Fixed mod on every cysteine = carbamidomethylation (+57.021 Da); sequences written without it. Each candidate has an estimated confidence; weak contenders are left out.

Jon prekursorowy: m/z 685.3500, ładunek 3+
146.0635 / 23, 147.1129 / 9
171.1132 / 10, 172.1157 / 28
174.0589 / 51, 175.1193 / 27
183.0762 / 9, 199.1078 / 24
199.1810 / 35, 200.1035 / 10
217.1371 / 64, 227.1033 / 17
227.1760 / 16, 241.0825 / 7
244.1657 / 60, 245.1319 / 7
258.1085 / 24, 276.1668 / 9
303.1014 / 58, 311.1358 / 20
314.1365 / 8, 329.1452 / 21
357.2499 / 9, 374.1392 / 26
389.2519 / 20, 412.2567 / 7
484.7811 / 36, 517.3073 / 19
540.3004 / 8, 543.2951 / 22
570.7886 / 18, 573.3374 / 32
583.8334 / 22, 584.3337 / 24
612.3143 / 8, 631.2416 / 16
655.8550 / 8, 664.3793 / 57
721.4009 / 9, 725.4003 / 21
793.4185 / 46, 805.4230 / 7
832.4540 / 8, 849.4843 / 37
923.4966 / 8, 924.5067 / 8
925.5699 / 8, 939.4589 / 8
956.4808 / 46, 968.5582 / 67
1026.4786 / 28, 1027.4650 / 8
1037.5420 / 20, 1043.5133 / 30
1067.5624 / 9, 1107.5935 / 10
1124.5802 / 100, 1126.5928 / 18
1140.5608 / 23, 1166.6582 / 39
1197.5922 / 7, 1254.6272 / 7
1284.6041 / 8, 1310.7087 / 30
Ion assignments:
147.1129: y_1 +K
244.1657: y_2 +P
357.2499: y_3 +L
968.5582: y_8
484.7811: y_8^2
1166.6582: y_10 +PT
583.8334: y_10^2
1310.7087: y_12 +GS
655.8550: y_12^2
174.0589: b_1 +[Acetyl]-M
303.1014: b_2 +E
374.1392: b_3 +A
631.2416: b_5 +QE
146.0635: a_1
311.1358: internal EAQ-18
329.1452: internal EAQ
612.3143: internal PTYHL
725.4003: internal PTYHLL
584.3337: y_10^2 13C
ID: [Acetyl]-MEAQELGSPTPTYHLLPK (99%)
Modifications: acetylation on the N-terminus | Molecular formula: C92H144N22O29S | Monoisotopic mass: 2053.0190 Da | Intensity explained: 37% | Cleavages seen: 10 of 17 | Protein: Y+L amino acid transporter 2 (Slc7a6, Q8BGK6) | Residues: 1-18 | Organism: Mus musculus | Order taken from the database: Q4-E5, G7-S8, P9-T10, P11-L15
Probably mixed in: LIANMPESGPSYEFQLTR, 3+, precursor 685.01. Ions: y_1 175.1193, b_2 227.1760, y_2 276.1668, y_3 389.2519, b_4 412.2567, y_4 517.3073, b_5 543.2951, y_5 664.3793, y_6 793.4185, y_7 956.4808, y_8 1043.5133, y_10 1197.5922

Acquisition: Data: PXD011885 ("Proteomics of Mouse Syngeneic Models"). The sample analysed here came from Mus musculus. Sample conditions: strain: RENCA; tumor type: renal cancer; extract: membrane-enriched fraction. The proteins were cleaved with trypsin. The mass spectrometer used was Q Exactive, with HCD as the fragmentation method.